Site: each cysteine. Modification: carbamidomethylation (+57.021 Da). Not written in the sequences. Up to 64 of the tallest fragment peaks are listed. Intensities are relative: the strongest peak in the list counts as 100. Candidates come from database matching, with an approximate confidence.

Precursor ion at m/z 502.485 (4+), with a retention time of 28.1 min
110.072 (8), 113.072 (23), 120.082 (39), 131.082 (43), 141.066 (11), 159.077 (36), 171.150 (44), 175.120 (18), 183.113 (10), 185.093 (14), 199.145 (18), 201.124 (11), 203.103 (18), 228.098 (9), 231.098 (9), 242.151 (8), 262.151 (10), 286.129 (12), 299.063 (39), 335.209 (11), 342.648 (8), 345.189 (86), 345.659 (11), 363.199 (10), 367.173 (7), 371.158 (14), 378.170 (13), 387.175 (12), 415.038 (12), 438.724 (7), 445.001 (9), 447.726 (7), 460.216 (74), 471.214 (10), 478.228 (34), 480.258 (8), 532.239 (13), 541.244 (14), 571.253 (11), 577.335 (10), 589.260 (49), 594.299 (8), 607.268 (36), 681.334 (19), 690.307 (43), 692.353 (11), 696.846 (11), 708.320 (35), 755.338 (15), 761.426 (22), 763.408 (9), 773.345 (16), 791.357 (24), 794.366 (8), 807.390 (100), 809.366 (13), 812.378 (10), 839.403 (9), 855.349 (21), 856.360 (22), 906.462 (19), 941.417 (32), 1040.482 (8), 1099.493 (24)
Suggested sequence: GTSAAHLNSMEVTTEDTSR - 99%
Chemical formula: C79H131N25O34S
Calculated monoisotopic mass: 2005.9011 Da
Intensity explained: 50%
Backbone bonds with an ion: 10 of 18
Protein: Uncharacterized protein C11orf24 (C11orf24, Q96F05)
Residues: 68-86
Species: Homo sapiens
Order taken from the database: G1-T2, S3-S9, M10-E11
Annotated peaks: 345.189: y3-18; 460.216: y4-18; 589.260: y5-18; 131.082: a2; 690.307: y6-18; 607.268: y5; 159.077: b2; 708.320: y6; 478.228: y4; 791.357: y7-18; 1099.493: b11; 175.120: y1; 203.103: int TT; 541.244: b11-18^2; 185.093: int TT-18; 809.366: y7; 141.066: b2-18; 345.659: y6-18^2; 201.124: int VT; 363.199: y3; 262.151: y2; 183.113: int VT-18; 231.098: int TE; 228.098: b3-18; 839.403: b9; 110.072: immonium H; 367.173: int SAAH

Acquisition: Sample: Homo sapiens. The protease used was trypsin. Fragmentation was done with HCD.